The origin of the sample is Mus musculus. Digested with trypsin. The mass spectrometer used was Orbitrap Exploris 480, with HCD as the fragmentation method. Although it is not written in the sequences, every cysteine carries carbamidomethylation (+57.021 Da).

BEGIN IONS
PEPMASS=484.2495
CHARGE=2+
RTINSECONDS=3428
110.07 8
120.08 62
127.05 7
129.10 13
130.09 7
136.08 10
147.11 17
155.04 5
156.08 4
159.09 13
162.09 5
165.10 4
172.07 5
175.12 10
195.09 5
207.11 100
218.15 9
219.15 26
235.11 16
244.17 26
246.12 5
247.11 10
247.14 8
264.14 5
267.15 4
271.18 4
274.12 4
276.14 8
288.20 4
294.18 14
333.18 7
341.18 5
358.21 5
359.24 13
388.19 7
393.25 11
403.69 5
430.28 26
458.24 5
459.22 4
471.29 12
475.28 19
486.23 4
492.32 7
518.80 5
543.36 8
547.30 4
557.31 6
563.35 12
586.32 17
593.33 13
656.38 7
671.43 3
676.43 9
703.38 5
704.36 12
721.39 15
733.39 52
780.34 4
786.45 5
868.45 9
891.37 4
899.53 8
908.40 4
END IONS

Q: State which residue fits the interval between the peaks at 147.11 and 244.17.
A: That is a gap of 97.06, so it matches proline (P) (residue mass 97.05).

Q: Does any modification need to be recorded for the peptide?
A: None.

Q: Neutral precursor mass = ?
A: Result 966.484 Da; calc: (m/z − 1.00728) × 2.

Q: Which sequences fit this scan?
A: SFFDLNPK (prob. 0.99)

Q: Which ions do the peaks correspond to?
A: imm. F = 120.08, y1-18 = 129.10, y1-17 = 130.09, y1 = 147.11, a2 = 207.11, b2 = 235.11, y2 = 244.17, y3-17 = 341.18, y3 = 358.21, y4 = 471.29, y5 = 586.32, y6 = 733.39

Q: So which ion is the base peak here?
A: The ion a2 accounts for m/z 207.11: the first 2 residues (SF), charge 1+, minus CO.

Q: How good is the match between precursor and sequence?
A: Compared with the calculated m/z (484.2478), the error amounts to +3.5 ppm.

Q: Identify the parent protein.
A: Fermitin family homolog 2 (Fermt2, Q8CIB5), residues 278 to 285.

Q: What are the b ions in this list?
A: b2.